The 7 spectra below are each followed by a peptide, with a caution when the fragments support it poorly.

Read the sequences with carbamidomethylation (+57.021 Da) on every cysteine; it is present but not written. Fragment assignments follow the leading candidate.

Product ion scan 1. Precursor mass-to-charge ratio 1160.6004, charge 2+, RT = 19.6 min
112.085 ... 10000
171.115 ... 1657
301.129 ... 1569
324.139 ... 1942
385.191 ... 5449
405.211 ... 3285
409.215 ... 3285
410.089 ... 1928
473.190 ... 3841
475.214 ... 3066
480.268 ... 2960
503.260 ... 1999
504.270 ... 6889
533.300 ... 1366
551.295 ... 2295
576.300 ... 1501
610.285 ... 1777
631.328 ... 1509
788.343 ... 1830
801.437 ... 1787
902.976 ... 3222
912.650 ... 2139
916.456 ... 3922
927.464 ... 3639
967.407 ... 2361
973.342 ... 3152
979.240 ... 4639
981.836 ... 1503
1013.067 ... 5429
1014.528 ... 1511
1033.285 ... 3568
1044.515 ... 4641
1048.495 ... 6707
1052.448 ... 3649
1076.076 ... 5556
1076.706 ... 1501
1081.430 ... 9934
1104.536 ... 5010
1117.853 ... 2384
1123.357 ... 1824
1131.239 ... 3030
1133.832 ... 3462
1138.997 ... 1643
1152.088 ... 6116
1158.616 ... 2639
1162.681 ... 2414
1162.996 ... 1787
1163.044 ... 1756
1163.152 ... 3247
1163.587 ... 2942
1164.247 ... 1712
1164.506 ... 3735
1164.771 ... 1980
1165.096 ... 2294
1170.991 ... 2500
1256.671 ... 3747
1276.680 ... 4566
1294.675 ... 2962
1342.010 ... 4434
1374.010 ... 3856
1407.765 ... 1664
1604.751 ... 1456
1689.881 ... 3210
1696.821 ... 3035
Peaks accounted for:
1152.088: prec-NH3^2
1044.515: y9
1276.680: b12
1256.671: y11
927.464: b9
409.215: y3
1689.881: y15
1163.587: b11
551.295: y5
801.437: y7
171.115: b2
631.328: b6
Ranked matches:
#1 AVAFQNPQAHVIENLHAAAYR - fairly confident
Mods: none | Calculated mass: 2319.1872 Da

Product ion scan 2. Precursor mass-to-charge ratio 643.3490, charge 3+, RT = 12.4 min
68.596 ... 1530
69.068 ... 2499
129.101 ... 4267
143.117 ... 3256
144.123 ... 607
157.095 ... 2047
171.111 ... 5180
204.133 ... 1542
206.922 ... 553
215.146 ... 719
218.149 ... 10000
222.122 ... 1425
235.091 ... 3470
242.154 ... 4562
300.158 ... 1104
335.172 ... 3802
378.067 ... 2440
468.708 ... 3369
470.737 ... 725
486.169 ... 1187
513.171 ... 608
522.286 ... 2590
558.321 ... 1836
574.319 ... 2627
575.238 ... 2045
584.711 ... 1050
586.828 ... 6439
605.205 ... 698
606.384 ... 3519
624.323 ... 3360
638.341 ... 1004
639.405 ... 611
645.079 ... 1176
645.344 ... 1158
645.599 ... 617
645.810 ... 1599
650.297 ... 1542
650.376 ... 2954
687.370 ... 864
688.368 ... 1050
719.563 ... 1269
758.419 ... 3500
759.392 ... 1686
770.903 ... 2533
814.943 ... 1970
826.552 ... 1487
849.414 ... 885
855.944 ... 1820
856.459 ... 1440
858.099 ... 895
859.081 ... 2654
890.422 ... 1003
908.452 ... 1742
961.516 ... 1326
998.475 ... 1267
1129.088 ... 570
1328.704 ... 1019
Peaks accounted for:
218.149: y2
171.111: b2
129.101: y1-H2O
143.117: a2
522.286: y9^2
814.943: y15^2
558.321: y5
855.944: b16^2
300.158: b3
687.370: y6
Ranked matches:
#1 GIEIGTKGEKDIEKPDAK - fairly confident
Mods: none | Calculated mass: 1927.0262 Da

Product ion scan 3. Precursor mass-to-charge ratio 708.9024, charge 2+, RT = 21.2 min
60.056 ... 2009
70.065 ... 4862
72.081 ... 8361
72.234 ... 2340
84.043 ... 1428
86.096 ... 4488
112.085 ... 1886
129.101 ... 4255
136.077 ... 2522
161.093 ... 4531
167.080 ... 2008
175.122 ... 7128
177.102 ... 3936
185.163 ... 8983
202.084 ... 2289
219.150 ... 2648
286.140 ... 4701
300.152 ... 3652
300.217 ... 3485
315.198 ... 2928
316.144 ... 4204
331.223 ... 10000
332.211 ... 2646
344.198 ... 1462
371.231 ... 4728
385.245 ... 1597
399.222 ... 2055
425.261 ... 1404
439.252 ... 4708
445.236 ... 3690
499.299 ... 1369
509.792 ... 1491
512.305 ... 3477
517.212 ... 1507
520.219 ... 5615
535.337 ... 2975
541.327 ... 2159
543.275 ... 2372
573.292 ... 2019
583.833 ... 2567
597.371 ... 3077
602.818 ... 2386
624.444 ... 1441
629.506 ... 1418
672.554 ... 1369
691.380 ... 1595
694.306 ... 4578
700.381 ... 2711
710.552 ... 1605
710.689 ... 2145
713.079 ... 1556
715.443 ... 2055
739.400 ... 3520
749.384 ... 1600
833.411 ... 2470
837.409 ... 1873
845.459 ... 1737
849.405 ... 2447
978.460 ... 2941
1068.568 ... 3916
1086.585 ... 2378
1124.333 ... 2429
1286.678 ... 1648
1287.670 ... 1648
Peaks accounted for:
331.223: y2
185.163: a2
72.081: immonium V
175.122: y1
286.140: int VGE
86.096: immonium L/I
1068.568: b10-H2O
300.152: int GEI
512.305: b5
700.381: prec-NH3^2
602.818: y10^2
1086.585: b10
541.327: y4-H2O
399.222: b4
112.085: immonium R-NH3
1286.678: y11-NH3
1287.670: y11-NH3 13C
509.792: y8^2
84.043: immonium E-H2O
Ranked matches:
#1 LVGEIAFQLDRR - fairly confident
Mods: none | Calculated mass: 1415.7885 Da

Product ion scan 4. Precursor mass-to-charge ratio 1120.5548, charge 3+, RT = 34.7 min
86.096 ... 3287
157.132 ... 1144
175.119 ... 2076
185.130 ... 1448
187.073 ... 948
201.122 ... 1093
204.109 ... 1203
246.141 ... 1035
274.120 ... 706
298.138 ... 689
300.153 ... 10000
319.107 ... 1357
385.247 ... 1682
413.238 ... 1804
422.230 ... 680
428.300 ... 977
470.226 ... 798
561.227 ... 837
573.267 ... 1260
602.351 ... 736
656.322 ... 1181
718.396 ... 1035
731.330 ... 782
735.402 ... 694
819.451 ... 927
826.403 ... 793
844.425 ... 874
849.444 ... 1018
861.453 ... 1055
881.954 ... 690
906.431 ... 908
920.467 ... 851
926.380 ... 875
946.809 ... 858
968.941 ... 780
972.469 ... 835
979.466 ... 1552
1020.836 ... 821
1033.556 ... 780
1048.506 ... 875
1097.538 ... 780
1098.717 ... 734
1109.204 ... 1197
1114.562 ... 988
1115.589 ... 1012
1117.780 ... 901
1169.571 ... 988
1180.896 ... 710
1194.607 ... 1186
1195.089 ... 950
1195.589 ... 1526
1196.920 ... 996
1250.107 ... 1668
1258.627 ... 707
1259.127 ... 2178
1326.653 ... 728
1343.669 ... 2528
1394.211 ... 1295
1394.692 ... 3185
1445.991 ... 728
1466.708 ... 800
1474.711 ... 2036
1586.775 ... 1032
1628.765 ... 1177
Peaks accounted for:
300.153: b3
86.096: immonium L/I
1343.669: y26^2
175.119: y1
413.238: b4
385.247: a4
1250.107: y24-NH3^2
979.466: y19^2
185.130: b2
319.107: int CTG
1394.211: y27^2
573.267: b5
1194.607: y23^2
157.132: a2
201.122: int SL
1586.775: y16
1114.562: prec-H2O^3
187.073: int AD
819.451: y7
844.425: b8
972.469: b9
1020.836: y29^3
826.403: b8-H2O
731.330: b7
1258.627: y24^2
274.120: int LC
Ranked matches:
#1 LADLCTGLQGFLIFHSFGGGTGSGFASLLMER - fairly confident
Mods: only the fixed ones | Calculated mass: 3358.6479 Da

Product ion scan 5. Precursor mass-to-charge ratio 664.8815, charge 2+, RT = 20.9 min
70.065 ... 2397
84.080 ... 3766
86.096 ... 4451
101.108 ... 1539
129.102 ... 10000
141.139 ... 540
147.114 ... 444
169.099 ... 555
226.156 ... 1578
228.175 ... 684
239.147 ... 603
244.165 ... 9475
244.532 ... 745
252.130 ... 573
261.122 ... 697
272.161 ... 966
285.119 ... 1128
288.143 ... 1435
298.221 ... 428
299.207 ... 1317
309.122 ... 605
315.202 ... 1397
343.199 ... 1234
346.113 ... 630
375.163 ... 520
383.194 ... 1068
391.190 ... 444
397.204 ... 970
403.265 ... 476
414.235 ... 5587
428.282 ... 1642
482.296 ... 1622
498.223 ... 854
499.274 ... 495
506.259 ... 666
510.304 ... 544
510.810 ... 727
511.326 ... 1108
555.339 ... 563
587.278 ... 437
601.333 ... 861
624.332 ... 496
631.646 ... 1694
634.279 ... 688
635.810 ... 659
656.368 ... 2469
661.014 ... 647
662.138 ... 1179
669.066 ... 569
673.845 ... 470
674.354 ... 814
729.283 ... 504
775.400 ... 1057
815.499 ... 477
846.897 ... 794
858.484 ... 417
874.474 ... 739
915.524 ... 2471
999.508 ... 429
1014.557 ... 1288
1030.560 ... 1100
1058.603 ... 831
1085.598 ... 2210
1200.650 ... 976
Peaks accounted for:
129.102: y1-H2O
244.165: y2
414.235: b4
86.096: immonium L/I
84.080: immonium K-NH3
915.524: y8
656.368: prec-NH3^2
70.065: immonium P
1085.598: b10
428.282: y4
226.156: y2-H2O
101.108: a1
315.202: y3
299.207: b3
1014.557: b9
1030.560: y9
383.194: int GLDP
1200.650: y11
397.204: b4-NH3
601.333: int PYNIL
674.354: b6
261.122: int PY
169.099: b2-NH3
375.163: int PYN
499.274: b9-NH3^2
147.114: y1
Ranked matches:
#1 KGLDPYNILAPK - confident
Mods: none | Calculated mass: 1327.7500 Da

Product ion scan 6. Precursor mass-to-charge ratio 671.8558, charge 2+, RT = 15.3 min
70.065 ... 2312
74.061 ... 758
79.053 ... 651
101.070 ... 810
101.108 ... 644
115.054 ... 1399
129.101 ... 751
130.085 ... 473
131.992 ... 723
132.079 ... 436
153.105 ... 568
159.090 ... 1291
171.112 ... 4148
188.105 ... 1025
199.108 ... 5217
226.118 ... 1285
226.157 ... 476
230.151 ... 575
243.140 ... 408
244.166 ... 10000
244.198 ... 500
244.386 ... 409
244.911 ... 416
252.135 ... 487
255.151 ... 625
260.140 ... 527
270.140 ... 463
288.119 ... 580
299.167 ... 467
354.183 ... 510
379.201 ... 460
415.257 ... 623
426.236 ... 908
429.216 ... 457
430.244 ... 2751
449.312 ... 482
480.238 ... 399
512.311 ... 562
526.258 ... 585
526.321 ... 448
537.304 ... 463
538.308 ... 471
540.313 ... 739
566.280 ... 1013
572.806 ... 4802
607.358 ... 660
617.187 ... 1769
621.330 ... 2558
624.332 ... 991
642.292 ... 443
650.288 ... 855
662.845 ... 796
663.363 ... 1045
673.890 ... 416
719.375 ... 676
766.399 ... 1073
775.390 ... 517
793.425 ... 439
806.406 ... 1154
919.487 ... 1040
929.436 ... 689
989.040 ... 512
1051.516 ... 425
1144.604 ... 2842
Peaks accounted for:
199.108: b2
572.806: y11^2
171.112: a2
1144.604: y11
621.330: y12^2
70.065: immonium P
226.118: int PQ
806.406: y8
919.487: y9
624.332: b6
426.236: int PQIS
101.070: immonium Q
662.845: prec-H2O^2
74.061: a1
129.101: y1-H2O
719.375: y7
101.108: immonium K
230.151: y2-H2O
775.390: b8-NH3
130.085: y1-NH3
537.304: b5
379.201: y3
Ranked matches:
#1 TPPQISPAATMTK - confident
Mods: none | Calculated mass: 1341.6962 Da

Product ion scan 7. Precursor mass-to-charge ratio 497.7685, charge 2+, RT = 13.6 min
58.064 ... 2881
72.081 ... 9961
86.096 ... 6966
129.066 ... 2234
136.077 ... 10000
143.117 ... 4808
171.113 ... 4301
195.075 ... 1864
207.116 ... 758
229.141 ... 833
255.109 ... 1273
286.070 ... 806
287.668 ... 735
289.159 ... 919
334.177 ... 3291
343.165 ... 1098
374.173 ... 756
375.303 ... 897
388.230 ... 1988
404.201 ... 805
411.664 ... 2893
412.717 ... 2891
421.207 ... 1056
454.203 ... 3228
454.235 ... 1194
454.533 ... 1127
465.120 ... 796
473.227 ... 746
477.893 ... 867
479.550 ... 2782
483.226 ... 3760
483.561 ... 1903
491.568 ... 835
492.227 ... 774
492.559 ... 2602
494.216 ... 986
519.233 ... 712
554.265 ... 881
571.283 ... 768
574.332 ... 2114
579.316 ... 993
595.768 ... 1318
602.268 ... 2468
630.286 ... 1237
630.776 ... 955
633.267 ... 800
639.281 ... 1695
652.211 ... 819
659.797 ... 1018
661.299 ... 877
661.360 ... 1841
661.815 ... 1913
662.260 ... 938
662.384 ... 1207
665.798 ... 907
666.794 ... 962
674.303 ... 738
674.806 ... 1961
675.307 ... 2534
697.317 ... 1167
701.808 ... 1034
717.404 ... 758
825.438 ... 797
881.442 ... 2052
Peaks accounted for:
136.077: immonium Y
72.081: immonium V
143.117: a2
171.113: b2
334.177: b3
412.717: y7^2
574.332: y5
661.360: y6
421.207: b4
404.201: y7-NH3^2
287.668: y5^2
Ranked matches:
#1 VAYSVDGRK - leaning

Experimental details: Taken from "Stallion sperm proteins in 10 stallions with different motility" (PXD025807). The origin of the sample is Equus caballus. Digestion was done with trypsin. Ion dissociation was performed by CID.